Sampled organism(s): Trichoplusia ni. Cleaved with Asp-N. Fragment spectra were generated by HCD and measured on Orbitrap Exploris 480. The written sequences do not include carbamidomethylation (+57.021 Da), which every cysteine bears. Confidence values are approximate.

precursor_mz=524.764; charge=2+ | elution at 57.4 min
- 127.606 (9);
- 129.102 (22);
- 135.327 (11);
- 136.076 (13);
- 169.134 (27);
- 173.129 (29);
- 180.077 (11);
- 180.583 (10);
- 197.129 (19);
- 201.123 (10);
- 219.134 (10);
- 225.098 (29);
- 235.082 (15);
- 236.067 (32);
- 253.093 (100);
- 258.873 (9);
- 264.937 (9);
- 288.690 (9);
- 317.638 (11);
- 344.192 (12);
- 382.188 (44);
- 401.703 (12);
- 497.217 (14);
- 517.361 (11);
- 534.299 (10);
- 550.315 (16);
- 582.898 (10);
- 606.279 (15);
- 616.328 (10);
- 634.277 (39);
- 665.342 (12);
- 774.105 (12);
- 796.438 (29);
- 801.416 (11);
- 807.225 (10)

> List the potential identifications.
DHPFHPVSI
Posterior probability: 99%

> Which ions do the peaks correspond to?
{"internal PV-CO": 169.134, "internal PV": 197.129, "y2-H2O": 201.123, "y2": 219.134, "a2": 225.098, "b2-H2O": 235.082, "b2": 253.093, "b5++": 317.638, "internal HPF": 382.188, "b4": 497.217, "y5-H2O": 534.299, "a5": 606.279, "b5": 634.277, "internal PFHPVS": 665.342, "y7": 796.438}

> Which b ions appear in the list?
b2, b4 and b5.

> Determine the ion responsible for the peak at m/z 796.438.
m/z: 796.438 | Ion: y7 | Description: the last 7 residues (PFHPVSI), charge 1+